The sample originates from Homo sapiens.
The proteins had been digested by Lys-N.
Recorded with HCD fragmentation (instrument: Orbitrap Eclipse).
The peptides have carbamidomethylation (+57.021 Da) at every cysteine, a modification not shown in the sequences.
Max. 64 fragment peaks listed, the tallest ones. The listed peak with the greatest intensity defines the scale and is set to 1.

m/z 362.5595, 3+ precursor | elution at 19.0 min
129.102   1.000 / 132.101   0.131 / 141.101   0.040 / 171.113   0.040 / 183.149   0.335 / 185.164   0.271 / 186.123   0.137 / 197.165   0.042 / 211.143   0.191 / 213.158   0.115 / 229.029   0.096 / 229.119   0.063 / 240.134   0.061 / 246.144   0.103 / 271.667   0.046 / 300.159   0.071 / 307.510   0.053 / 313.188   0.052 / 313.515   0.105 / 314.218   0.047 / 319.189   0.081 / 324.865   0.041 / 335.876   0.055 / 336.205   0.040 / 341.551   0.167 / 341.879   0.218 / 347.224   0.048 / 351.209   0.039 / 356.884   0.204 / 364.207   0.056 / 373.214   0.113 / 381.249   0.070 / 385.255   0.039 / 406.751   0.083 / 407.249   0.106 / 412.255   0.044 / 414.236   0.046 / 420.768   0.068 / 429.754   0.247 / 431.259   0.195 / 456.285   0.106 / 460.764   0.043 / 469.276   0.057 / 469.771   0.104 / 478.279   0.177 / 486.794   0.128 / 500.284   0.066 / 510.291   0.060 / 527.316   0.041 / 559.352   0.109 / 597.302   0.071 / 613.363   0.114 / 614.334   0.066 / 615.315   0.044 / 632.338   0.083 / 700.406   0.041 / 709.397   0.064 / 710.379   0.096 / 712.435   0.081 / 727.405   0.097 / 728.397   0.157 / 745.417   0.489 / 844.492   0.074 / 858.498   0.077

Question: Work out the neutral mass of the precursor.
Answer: 1084.657 Da, found by subtracting 1.00728 from the m/z and multiplying the difference by 3.

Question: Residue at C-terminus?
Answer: Leucine or isoleucine, L/I.

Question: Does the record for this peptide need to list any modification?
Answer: No reportable modification.

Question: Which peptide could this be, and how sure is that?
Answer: KVLGEKGKNI
Confidence in the match: secure, 99%

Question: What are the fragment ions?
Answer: y7+ (745.417), y8++ (429.754), prec-NH3+++ (356.884), y4+ (431.259), b2-NH3+ (211.143), y7-NH3+ (728.397), y1+ (132.101), y7++ (373.214), y5+ (559.352), y2+ (246.144), y7-H2O+ (727.405), b7+ (712.435), y8+ (858.498), b4-NH3+ (381.249), b8++ (420.768), y2-NH3+ (229.119), b5-NH3+ (510.291), b9-NH3++ (469.276), y7-H2O++ (364.207), internal-KGK (314.218), y4-NH3+ (414.236), y5-NH3++ (271.667), b8-NH3++ (412.255), b5+ (527.316)

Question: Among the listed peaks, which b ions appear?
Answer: b5, b7 and b8.